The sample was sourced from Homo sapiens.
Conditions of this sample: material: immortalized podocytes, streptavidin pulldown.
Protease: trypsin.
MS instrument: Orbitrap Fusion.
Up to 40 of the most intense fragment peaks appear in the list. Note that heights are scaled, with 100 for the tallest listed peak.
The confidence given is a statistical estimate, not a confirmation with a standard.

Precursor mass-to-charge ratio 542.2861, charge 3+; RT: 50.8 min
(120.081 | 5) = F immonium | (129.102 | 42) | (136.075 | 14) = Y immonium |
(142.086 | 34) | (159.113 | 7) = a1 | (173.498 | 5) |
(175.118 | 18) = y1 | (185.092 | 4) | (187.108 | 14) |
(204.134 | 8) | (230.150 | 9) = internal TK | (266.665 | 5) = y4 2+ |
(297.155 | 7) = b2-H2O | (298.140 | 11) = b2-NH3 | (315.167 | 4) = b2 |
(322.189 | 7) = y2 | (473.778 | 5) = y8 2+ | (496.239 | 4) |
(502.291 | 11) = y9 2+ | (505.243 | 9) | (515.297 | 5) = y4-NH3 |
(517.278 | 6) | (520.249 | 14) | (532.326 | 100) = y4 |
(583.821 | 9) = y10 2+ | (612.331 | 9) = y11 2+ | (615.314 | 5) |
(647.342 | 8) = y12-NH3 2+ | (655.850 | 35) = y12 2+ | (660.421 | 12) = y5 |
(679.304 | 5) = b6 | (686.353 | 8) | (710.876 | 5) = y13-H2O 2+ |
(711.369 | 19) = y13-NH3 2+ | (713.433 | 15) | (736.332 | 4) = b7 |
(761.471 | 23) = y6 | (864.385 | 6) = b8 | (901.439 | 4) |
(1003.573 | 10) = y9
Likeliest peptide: K[Carboxymethyl]QSGYGGQTKPIFR
Estimated confidence: 0.70
Competing matches: other (confidence 0.30)
Precursor neutral mass: 1623.836 Da